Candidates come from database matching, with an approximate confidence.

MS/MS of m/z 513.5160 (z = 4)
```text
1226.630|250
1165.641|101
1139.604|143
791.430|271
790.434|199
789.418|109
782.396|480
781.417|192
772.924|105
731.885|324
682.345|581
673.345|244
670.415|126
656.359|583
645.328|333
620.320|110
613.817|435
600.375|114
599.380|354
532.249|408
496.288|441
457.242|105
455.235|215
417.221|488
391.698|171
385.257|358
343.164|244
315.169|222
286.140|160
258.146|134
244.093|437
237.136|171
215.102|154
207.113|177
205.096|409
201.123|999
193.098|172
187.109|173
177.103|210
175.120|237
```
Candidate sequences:
1. FGADVVVHSATK(cam)HIDGQGR	likely
Fragment matches: y1 = 175.12 | a2 = 177.10 | internal DV-CO = 187.11 | b2 = 205.10 | internal DV = 215.10 | internal VH = 237.14 | internal GAD = 244.09 | internal ADV = 286.14 | internal GADV = 343.16 | y7(2+) = 391.70 | y4 = 417.22 | y12(3+) = 455.24 | y5 = 532.25 | y11(2+) = 613.82 | y6 = 645.33 | y12-H2O(2+) = 673.35 | y12(2+) = 682.35 | y13(2+) = 731.89 | y14(2+) = 781.42 | y7 = 782.40 | y10 = 1139.60 | y11 = 1226.63

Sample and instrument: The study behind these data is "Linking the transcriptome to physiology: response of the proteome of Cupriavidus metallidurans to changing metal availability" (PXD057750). Organism: Cupriavidus metallidurans CH34. Conditions of this sample: medium: Tris-buffered mineral salt medium with sodium gluconate. Cleavage enzyme: trypsin. Run on Orbitrap Exploris 480, fragmented with HCD.